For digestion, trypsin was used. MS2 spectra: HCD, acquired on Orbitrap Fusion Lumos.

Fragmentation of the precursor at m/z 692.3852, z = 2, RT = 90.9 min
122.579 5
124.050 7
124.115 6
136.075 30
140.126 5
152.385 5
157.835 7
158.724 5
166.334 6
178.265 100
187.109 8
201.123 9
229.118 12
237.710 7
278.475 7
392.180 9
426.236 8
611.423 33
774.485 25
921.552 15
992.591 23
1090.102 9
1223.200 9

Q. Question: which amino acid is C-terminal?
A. Arginine, written R.

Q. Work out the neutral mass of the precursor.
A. In daltons, 1382.756, from (m/z − 1.00728) × 2.

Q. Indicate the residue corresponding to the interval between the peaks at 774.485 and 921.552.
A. Peak-to-peak difference 147.067; matches phenylalanine (F), residue mass 147.068.

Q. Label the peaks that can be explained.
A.
imm(Y): 136.08
a2: 201.12
b2: 229.12
b3: 392.18
y5: 611.42
y6: 774.49
y7: 921.55
y8: 992.59

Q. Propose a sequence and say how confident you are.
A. DLYAFYPLLIR
Estimated probability: 99%

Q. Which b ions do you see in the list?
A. b2 and b3.